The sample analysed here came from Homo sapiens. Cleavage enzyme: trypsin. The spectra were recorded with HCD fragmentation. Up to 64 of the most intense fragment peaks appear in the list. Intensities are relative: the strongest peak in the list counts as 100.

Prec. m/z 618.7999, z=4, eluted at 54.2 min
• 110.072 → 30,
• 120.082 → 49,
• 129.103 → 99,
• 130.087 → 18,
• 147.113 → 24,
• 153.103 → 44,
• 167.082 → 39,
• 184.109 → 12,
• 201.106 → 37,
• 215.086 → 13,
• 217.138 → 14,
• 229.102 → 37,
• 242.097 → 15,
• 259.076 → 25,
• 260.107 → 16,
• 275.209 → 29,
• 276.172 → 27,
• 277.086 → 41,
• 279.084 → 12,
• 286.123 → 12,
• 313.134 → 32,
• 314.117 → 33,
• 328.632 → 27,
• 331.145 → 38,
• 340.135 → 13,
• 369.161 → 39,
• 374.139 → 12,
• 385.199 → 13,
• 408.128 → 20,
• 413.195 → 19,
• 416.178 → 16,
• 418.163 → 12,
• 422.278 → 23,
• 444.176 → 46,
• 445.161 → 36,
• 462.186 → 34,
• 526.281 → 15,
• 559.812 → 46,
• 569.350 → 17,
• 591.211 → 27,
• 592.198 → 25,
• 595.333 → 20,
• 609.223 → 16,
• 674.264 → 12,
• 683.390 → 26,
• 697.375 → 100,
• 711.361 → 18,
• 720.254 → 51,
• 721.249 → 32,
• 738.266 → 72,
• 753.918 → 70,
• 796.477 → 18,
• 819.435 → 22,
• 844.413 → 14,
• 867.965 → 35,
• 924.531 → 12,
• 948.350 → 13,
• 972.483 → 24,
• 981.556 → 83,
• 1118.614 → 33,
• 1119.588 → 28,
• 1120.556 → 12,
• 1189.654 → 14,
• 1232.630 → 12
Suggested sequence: QMAMM[Oxidation]EPMIGFAHGQINFFKK (firm, 99%)
Modifications: oxidation on M5 | Elemental formula: C111H170N28O28S4 | Calculated monoisotopic mass: 2471.1622 Da | Mass error: +3.3 ppm | Matched intensity: 78% | Bond coverage: 18 of 20 | Protein match: DCC-interacting protein 13-beta (APPL2, Q8NEU8) | Location: 193-213 | Observed mass: 2471.170 Da
Peak identities:
• 110.072 → 30 (immonium H),
• 120.082 → 49 (immonium F),
• 129.103 → 99 (y1-H2O),
• 130.087 → 18 (y1-NH3),
• 147.113 → 24 (y1),
• 153.103 → 44 (unassigned),
• 167.082 → 39 (unassigned),
• 184.109 → 12 (unassigned),
• 201.106 → 37 (PM-CO internal),
• 215.086 → 13 (unassigned),
• 217.138 → 14 (unassigned),
• 229.102 → 37 (PM internal),
• 242.097 → 15 (b2-H2O),
• 259.076 → 25 (M[Oxidation]E-H2O internal),
• 260.107 → 16 (b2),
• 275.209 → 29 (y2),
• 276.172 → 27 (FK internal),
• 277.086 → 41 (M[Oxidation]E internal),
• 279.084 → 12 (MM[Oxidation] internal),
• 286.123 → 12 (unassigned),
• 313.134 → 32 (b3-H2O),
• 314.117 → 33 (b3-NH3),
• 328.632 → 27 (unassigned),
• 331.145 → 38 (b3),
• 340.135 → 13 (unassigned),
• 369.161 → 39 (unassigned),
• 374.139 → 12 (M[Oxidation]EP internal),
• 385.199 → 13 (unassigned),
• 408.128 → 20 (MM[Oxidation]E internal),
• 413.195 → 19 (GFAH internal),
• 416.178 → 16 (unassigned),
• 418.163 → 12 (unassigned),
• 422.278 → 23 (y3),
• 444.176 → 46 (b4-H2O),
• 445.161 → 36 (b4-NH3),
• 462.186 → 34 (b4),
• 526.281 → 15 (unassigned),
• 559.812 → 46 (y9++),
• 569.350 → 17 (y4),
• 591.211 → 27 (b5-H2O),
• 592.198 → 25 (b5-NH3),
• 595.333 → 20 (y10++),
• 609.223 → 16 (b5),
• 674.264 → 12 (b6-CH4SO),
• 683.390 → 26 (y5),
• 697.375 → 100 (y12++),
• 711.361 → 18 (unassigned),
• 720.254 → 51 (b6-H2O),
• 721.249 → 32 (unassigned),
• 738.266 → 72 (b6),
• 753.918 → 70 (y13++),
• 796.477 → 18 (y6),
• 819.435 → 22 (y14++),
• 844.413 → 14 (unassigned),
• 867.965 → 35 (y15++),
• 924.531 → 12 (y7),
• 948.350 → 13 (b8-H2O),
• 972.483 → 24 (unassigned),
• 981.556 → 83 (y8),
• 1118.614 → 33 (y9),
• 1119.588 → 28 (unassigned),
• 1120.556 → 12 (unassigned),
• 1189.654 → 14 (y10),
• 1232.630 → 12 (unassigned)